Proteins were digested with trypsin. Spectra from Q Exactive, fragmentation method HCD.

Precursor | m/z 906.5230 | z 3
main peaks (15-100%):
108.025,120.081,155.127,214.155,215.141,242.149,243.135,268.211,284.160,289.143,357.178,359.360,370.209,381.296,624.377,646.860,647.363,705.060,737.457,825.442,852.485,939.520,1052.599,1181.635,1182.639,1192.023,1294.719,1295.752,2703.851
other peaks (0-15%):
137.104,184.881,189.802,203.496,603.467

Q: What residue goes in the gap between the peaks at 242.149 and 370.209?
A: The gap amounts to 128.060; the matching residue is glutamine (Q) at residue mass 128.059.

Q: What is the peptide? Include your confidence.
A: IQQLVQDIASLTLLEISDLNELLK[Label:13C(6)15N(2)]
ID confidence: 0.99
Could also be: none found

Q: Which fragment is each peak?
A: y1 +K[Label:13C(6)15N(2)] = 155.127, y2 +L = 268.211, y3 +L = 381.296, y5 +NE = 624.377, y6 +L = 737.457, y7 +D = 852.485, y8 +S = 939.520, y9 +I = 1052.599, y10 +E = 1181.635, y11 +L = 1294.719, b2 +IQ = 242.149, b3 +Q = 370.209, b7 = 825.442, a2 = 214.155, LE internal = 243.135, y10 isotope = 1182.639

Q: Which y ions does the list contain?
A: y1, y2, y3, y5, y6, y7, y8, y9, y10 and y11.

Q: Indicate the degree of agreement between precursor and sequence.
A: Theoretical m/z = 906.5191, thus error = +4.3 ppm.